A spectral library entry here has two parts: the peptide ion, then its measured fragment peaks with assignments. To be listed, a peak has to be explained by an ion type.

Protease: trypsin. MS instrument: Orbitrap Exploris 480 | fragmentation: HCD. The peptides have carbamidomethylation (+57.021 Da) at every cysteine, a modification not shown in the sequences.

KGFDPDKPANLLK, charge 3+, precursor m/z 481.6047
120.0805 11 <Imm-F>
129.1021 100 <y(1)-H2O>
130.0863 21 <y(1)-NH3>
147.1128 43 <y(1)>
169.0973 8 <b(2)-NH3>
260.1958 7 <y(2)>
283.1393 8 <int. PAN>
328.2102 13 <y(6)++>
341.1805 10 <int. PDK>
396.2237 8 <int. PANL>
431.1899 17 <b(4)-NH3>
448.2188 45 <b(4)>
498.2978 20 <y(9)++>
558.3615 7 <y(5)>
655.4133 57 <y(6)>
660.2972 19 <b(6)>
783.5074 6 <y(7)>
Posterior probability: 99%

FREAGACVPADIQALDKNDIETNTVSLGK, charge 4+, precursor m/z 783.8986
120.0815 15 <Imm-F>
129.1023 24 <y(1)-H2O>
133.0430 24 <Imm-C(cam)>
147.1132 15 <y(1)>
169.0974 12 <int. PA>
173.1295 16 <int. TV-CO>
201.1236 22 <int. TV>
204.1343 22 <y(2)>
284.1241 37 <int. PAD>
300.1944 17 <y(3)-NH3>
317.2213 15 <y(3)>
396.6794 19 <b(7)++>
404.2501 36 <y(4)>
472.2065 19 <int. NDIE>
525.2720 20 <int. PADIQ>
604.3713 13 <y(6)>
632.3149 36 <b(6)>
718.4203 15 <y(7)>
792.3461 83 <b(7)>
819.4634 28 <y(8)>
859.4557 25 <y(16)++>
863.4177 44 <a(8)>
891.4120 100 <b(8)>
914.9836 14 <y(17)-NH3++>
923.4918 16 <y(17)++>
948.5045 42 <y(9)>
1036.5159 23 <b(19)++>
1037.5223 34 <y(19)++>
1112.5952 14 <y(21)-H2O++>
1121.5875 76 <y(21)++>
1174.5277 24 <b(11)>
Posterior probability: 99%